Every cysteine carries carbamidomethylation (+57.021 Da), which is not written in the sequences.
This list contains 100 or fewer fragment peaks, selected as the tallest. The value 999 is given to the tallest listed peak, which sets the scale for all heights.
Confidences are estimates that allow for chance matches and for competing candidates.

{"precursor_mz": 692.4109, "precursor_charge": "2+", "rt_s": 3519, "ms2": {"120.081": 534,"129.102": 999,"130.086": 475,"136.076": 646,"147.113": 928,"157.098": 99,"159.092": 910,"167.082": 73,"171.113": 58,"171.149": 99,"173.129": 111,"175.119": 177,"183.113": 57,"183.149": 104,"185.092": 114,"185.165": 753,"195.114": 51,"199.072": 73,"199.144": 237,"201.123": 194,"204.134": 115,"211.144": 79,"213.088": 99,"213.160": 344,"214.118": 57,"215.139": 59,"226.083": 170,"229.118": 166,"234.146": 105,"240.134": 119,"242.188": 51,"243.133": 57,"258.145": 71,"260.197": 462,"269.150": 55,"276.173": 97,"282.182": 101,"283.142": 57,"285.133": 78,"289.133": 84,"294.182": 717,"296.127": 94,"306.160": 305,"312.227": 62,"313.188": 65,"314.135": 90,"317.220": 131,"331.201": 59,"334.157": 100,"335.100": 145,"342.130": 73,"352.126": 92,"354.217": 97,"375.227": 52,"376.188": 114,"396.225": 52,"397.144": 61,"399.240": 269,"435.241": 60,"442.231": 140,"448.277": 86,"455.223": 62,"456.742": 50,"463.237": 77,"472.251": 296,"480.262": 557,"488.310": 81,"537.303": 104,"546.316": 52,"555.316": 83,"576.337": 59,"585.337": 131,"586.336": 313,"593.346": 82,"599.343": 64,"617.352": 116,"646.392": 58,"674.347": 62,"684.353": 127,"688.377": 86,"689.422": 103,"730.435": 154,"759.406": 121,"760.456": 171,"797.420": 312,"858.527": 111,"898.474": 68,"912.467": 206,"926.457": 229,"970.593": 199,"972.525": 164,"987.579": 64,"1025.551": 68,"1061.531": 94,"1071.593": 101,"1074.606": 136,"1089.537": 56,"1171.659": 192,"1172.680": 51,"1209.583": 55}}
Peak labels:
y1 +K	147.11
y2 +L	260.20
y3 +D	375.23
y4 +L	488.31
y5 +E	617.35
y6 +L	730.44
y7 +K	858.53
y8 +E	987.58
y9 +S	1074.61
y10 +P	1171.66
y10 2+	586.34
b2 +IV	213.16
y1-H2O	129.10
y1-NH3	130.09
y2-H2O	242.19
y5-H2O	599.34
a2	185.17
internal PSE-H2O	296.13
internal PSE	314.14
internal PSEK	442.23
internal PSEKL	555.32
internal PSEKLE	684.35
Candidates:
1) IVPSEKLELDLK, 0.99
Mods: none
Cleavages seen: 10 of 11
Source protein: Citrate lyase acyl carrier protein (citD, Q73M76)
Species: Treponema denticola
Observed mass: 1382.807 Da
Probable second peptide in the scan: ENGNPLALQTLSK/2 at m/z 692.87, with y2 234.15, y4 448.28, y5 576.34, y6 689.42, y7 760.46, y9 970.59

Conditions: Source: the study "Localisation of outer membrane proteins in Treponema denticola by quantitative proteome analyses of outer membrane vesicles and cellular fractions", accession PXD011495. Source organism: Treponema denticola ATCC 35405. Sample conditions: strain: ATCC 35405. Enzyme used for proteolysis: trypsin. The instrument was Q Exactive, and the fragmentation method was HCD.